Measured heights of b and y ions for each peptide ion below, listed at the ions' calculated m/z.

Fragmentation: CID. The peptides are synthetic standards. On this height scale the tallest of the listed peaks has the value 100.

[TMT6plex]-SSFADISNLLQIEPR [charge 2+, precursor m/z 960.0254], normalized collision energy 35
272.172	7	y2
317.202	4	b1
401.214	4	y3
404.234	7	b2
514.298	4	y4
551.303	12	b3
622.340	12	b4
642.357	9	y5
684.878	4	y12(2+)
737.367	100	b5
755.441	9	y6
758.412	2	y13(2+)
850.451	17	b6
868.525	6	y7
937.483	10	b7
982.568	6	y8
1051.526	12	b8
1069.600	24	y9
1164.610	14	b9
1182.684	70	y10
1277.694	14	b10
1297.711	14	y11
1368.748	12	y12
1405.752	11	b11
1515.817	6	y13
1518.837	10	b12
1602.849	9	y14
1647.879	29	b13
1744.932	3	b14

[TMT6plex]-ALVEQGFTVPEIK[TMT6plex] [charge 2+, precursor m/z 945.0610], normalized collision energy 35
301.207	4	b1
376.276	13	y1
414.291	13	b2
489.360	13	y2
513.360	15	b3
618.402	2	y3
642.402	20	b4
715.455	100	y4
770.461	18	b5
814.524	15	y5
827.482	13	b6
915.571	15	y6
974.551	16	b7
1062.640	6	y7
1075.599	19	b8
1119.661	19	y8
1174.667	33	b9
1247.720	11	y9
1376.762	14	y10
1400.762	7	b11
1475.831	5	y11
1513.846	5	b12
1588.915	3	y12

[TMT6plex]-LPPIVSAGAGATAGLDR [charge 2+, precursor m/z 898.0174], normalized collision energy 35
343.254	19	b1
440.307	1	b2
460.251	1	y4
632.336	2	y6
650.444	3	b4
678.367	2	y15(2+)
703.373	1	y7
726.894	100	y16(2+)
749.512	3	b5
760.395	4	y8
831.432	2	y9
836.544	1	b6
888.453	4	y10
959.490	4	y11
1035.640	1	b9
1046.522	12	y12
1145.591	8	y13
1163.699	1	b11
1258.675	2	y14
1355.728	5	y15
1452.781	52	y16
1620.916	3	b16

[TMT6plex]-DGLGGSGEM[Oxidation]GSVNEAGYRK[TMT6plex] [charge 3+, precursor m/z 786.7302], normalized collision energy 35
345.197	33	b1
412.253	67	y5(2+)
922.444	33	y16(2+)
1007.497	100	y18(2+)

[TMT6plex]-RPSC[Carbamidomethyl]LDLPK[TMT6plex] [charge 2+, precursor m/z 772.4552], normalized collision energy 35
376.276	29	y1
386.271	10	b1
473.328	27	y2
479.753	4	b6(2+)
536.295	2	b7(2+)
584.821	4	b8(2+)
586.413	75	y3
701.440	4	y4
730.387	2	b4
814.524	1	y5
843.471	2	b5
958.498	100	b6
1071.582	14	b7
1158.639	18	y8
1168.635	2	b8

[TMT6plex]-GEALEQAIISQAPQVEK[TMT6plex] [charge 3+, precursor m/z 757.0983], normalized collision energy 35
376.276	12	y1
415.253	29	y5(2+)
416.234	2	b2
450.771	6	y6(2+)
487.271	2	b3
505.318	20	y2
558.317	6	y8(2+)
600.355	2	b4
604.387	10	y3
614.859	4	y9(2+)
671.401	2	y10(2+)
706.919	31	y11(2+)
729.398	6	b5
732.445	4	y4
829.498	100	y5
857.457	2	b6
900.535	24	y6
928.494	10	b7
1028.594	6	y7
1041.578	12	b8
1115.626	6	y8
1154.662	8	b9
1369.752	2	b11
1440.790	12	b12

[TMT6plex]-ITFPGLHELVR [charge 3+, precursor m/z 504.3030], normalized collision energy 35
175.119	8	y1
274.187	5	y2
327.190	100	y5(2+)
343.254	3	b1
383.732	12	y6(2+)
387.271	31	y3
412.243	3	y7(2+)
444.302	12	b2
460.769	62	y8(2+)
498.297	49	b7(2+)
516.314	76	y4
534.303	3	y9(2+)
562.819	47	b8(2+)
584.827	3	y10(2+)
591.370	48	b3
619.361	25	b9(2+)
653.373	70	y5
668.895	17	b10(2+)
745.445	55	b5
766.457	5	y6
823.478	14	y7
858.529	56	b6
920.531	7	y8

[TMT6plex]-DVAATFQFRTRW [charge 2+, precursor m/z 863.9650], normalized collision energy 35
345.197	20	b1
361.198	2	y2
444.266	8	b2
462.246	3	y3
515.303	10	b3
586.340	7	b4
606.817	1	y9(2+)
618.347	1	y4
633.346	4	b9(2+)
642.336	4	y10(2+)
683.869	5	b10(2+)
687.387	7	b5
691.870	100	y11(2+)
761.920	67	b11(2+)
765.415	3	y5
834.456	16	b6
893.474	1	y6
962.514	7	b7
1040.542	3	y7
1109.583	4	b8
1141.590	2	y8
1212.627	2	y9
1265.684	4	b9
1283.664	4	y10
1366.732	4	b10
1382.733	7	y11

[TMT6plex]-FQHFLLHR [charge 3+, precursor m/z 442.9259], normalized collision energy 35
156.593	1	y2(2+)
175.119	15	y1
213.135	1	y3(2+)
269.677	4	y4(2+)
312.178	16	y2
321.682	79	b3(2+)
343.211	32	y5(2+)
377.239	6	b1
395.216	63	b4(2+)
411.740	18	y6(2+)
425.262	83	y3
451.758	22	b5(2+)
475.770	2	y7(2+)
505.297	51	b2
508.300	14	b6(2+)
538.346	100	y4
576.829	17	b7(2+)
642.356	64	b3
685.414	43	y5
789.424	1	b4
902.509	2	b5
1015.593	4	b6

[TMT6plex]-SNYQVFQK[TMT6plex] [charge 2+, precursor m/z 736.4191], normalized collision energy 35
317.202	8	b1
376.276	60	y1
431.245	32	b2
504.334	32	y2
594.308	31	b3
651.403	100	y3
722.367	78	b4
750.471	39	y4
821.435	61	b5
878.530	43	y5
968.504	32	b6
1041.593	25	y6
1096.562	46	b7
1155.636	20	y7

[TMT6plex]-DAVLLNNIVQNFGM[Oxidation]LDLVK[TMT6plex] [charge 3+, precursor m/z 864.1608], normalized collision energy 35
345.197	3	b1
376.276	100	y1
416.234	3	b2
475.344	40	y2
482.291	1	y6(2+)
510.802	1	y7(2+)
515.303	22	b3
584.336	4	y8(2+)
588.428	19	y3
628.387	19	b4
641.357	14	y9(2+)
703.455	43	y4
705.387	24	y10(2+)
741.471	19	b5
754.921	17	y11(2+)
811.463	4	y12(2+)
816.539	19	y5
855.514	11	b6
963.575	7	y6
969.557	14	b7
1020.596	40	y7
1038.590	4	y16(2+)
1082.641	24	b8
1167.665	12	y8
1181.709	36	b9
1281.707	8	y9
1309.768	15	b10
1409.766	7	y10
1423.811	8	b11
1508.834	3	y11
1570.879	10	b12
1627.901	1	b13

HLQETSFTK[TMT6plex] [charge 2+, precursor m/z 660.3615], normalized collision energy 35
251.150	38	b2
348.669	1	b6(2+)
356.216	1	y4(2+)
376.276	32	y1
379.209	8	b3
422.203	1	b7(2+)
471.261	3	y6(2+)
477.323	31	y2
508.251	19	b4
535.290	3	y7(2+)
591.832	16	y8(2+)
609.299	21	b5
624.392	39	y3
696.331	9	b6
711.424	39	y4
812.472	42	y5
843.400	11	b7
941.514	47	y6
944.447	12	b8
1069.573	100	y7
1182.657	7	y8

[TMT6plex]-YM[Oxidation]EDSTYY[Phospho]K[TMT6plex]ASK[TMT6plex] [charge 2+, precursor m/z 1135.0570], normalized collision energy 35
376.276	9	y1
393.234	6	b1
463.308	10	y2
534.345	6	y3
540.269	3	b2
669.312	10	b3
743.391	8	y8(2+)
784.339	85	b4
800.905	3	y9(2+)
865.426	3	y10(2+)
868.388	4	b9(2+)
871.370	9	b5
891.603	12	y4
903.907	5	b10(2+)
938.944	19	y11(2+)
947.423	4	b11(2+)
972.418	8	b6
1297.696	6	y6
1378.511	3	b8
1398.743	5	y7
1485.776	100	y8
1600.802	12	y9
1729.845	3	y10
1735.769	3	b9
1806.806	5	b10
1876.880	3	y11
1893.838	1	b11

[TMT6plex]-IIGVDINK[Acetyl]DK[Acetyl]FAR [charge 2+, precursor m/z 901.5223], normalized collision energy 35
343.254	61	b1
393.224	6	y3
456.338	53	b2
513.360	29	b3
563.330	92	y4
612.428	27	b4
673.857	9	y11(2+)
678.357	7	y5
705.414	2	b10(2+)
727.455	100	b5
730.399	2	y12(2+)
778.948	1	b11(2+)
840.539	19	b6
848.462	9	y6
954.582	10	b7
962.505	19	y7
1075.589	93	y8
1124.688	11	b8
1190.616	37	y9
1239.715	61	b9
1289.685	13	y10
1346.706	64	y11
1409.820	8	b10
1459.790	54	y12
1556.889	3	b11
1627.926	7	b12